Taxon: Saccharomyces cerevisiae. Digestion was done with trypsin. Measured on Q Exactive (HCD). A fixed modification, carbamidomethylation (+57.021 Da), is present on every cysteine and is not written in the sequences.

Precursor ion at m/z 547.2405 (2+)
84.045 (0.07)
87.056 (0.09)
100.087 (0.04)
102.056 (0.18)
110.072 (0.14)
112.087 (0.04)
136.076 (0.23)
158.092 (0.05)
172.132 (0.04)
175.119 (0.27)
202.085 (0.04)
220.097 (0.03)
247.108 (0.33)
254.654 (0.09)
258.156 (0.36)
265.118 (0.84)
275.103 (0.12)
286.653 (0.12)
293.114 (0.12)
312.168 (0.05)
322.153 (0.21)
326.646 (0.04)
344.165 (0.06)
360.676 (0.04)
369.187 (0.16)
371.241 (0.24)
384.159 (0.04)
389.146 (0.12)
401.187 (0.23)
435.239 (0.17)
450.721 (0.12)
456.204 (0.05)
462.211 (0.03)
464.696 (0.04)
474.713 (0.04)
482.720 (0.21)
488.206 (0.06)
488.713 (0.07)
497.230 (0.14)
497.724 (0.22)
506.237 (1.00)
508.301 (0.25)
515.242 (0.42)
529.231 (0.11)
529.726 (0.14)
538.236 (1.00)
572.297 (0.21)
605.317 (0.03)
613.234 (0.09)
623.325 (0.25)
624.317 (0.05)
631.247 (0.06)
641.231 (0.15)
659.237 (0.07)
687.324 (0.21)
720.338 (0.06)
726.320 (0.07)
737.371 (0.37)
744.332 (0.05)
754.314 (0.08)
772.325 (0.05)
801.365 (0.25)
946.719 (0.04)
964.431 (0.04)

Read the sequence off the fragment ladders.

Precursor: m/z 547.2405; charge: 2+; neutral mass: 1092.466 Da.

For the y series, read from the C-terminus and start from water plus a proton (19.018):
y1 175.119: +156.101 = R
y2 322.153: +147.034 = M(+15.99)
y3 435.239: +113.086 = L/I
y4 572.297: +137.058 = H
y5 687.324: +115.027 = D
y6 801.365: +114.041 = N
y7 964.431: +163.066 = Y
From the final y ion to the whole peptide (MH+): 129.04 = E

The b-ion series, read from the N-terminus, with a start of 1.007 (one proton):
b2 293.114: +292.107 = possibly E + Y
b ion 659.237: +366.123 = unidentified residues
b ion 772.325: +113.088 = L/I
MH+ minus water minus the last b ion: 303.14 = possibly M(+15.99) + R

Peptide: EYNDHIM[+15.9949]R | calculated mass: 1092.466 Da. Telling L from I takes more than these masses.

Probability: 99%
Assigned peaks:
ion	m/z
y1	175.119
y2	322.153
y3	435.239
y4	572.297
y4²⁺	286.653
y5	687.324
y5²⁺	344.165
y6	801.365
y6²⁺	401.187
y7	964.431
y7²⁺	482.720
b2	293.114
b5	659.237
b6	772.325
y1-NH3	158.092
y2-CH4SO	258.156
y3-CH4SO	371.241
y4-CH4SO	508.301
y4-CH4SO²⁺	254.654
y5-CH4SO	623.325
y5-CH4SO²⁺	312.168
y6-CH4SO	737.371
y6-CH4SO²⁺	369.187
y7-CH4SO²⁺	450.721
b2-H2O	275.103
b3-H2O	389.146
b5-H2O	641.231
b6-H2O	754.314
a1	102.056
a2	265.118
a5	631.247
a6	744.332
parent-CH4SO²⁺	515.242
parent-H2O²⁺	538.236
imm E-H2O	84.045
imm N	87.056
imm H	110.072
imm R-NH3	112.087
imm Y	136.076